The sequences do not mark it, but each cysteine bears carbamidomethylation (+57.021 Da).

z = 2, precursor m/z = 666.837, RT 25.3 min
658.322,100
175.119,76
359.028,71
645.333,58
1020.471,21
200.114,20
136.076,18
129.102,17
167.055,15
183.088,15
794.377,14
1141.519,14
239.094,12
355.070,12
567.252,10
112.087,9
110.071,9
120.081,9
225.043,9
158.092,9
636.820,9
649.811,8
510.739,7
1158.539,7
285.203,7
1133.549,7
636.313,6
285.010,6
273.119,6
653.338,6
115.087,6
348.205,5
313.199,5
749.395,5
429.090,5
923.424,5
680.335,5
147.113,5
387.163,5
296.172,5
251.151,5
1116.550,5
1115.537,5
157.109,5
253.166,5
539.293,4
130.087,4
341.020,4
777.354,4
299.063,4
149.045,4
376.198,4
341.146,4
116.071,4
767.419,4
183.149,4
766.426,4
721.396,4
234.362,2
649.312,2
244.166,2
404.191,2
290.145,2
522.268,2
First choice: (+43.01)-RLPENLYNDR
ID confidence: 99%
Formula: C56H89N19O19; Theoretical neutral mass: 1331.6582 Da; Bonds covered: 9 of 9; Species: Homo sapiens; Measured neutral mass: 1331.659 Da; Residues the ladder does not order: none
Peak annotations:
| m/z | ion |
|---|---|
| 175.119 | y1 |
| 290.145 | y2 |
| 404.191 | y3 |
| 567.252 | y4 |
| 680.335 | y5 |
| 794.377 | y6 |
| 923.424 | y7 |
| 1020.471 | y8 |
| 510.739 | y8(2+) |
| 1133.549 | y9 |
| 200.114 | b1 |
| 313.199 | b2 |
| 539.293 | b4 |
| 653.338 | b5 |
| 766.426 | b6 |
| 522.268 | b8(2+) |
| 1158.539 | b9 |
| 157.109 | y1-H2O |
| 158.092 | y1-NH3 |
| 273.119 | y2-NH3 |
| 387.163 | y3-NH3 |
| 777.354 | y6-NH3 |
| 1115.537 | y9-H2O |
| 296.172 | b2-NH3 |
| 636.313 | b5-NH3 |
| 749.395 | b6-NH3 |
| 1141.519 | b9-NH3 |
| 285.203 | a2 |
| 658.322 | precursor-NH3(2+) |
| 341.146 | internal PEN |
| 112.087 | R-NH3 immonium |
| 136.076 | Y immonium |
| 1116.550 | y9-H2O M+1 |

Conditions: organism=Homo sapiens. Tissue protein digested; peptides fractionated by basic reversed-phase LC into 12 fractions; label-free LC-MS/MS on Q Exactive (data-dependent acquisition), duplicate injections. Conditions of this sample: material: lung tissue; clinical group: adjacent non-tumor lung; method: label-free LC-MS/MS, Q Exactive, basic reversed-phase fractionation; fraction: bRPLC fraction 08. The digestion used trypsin. Fragmentation by HCD.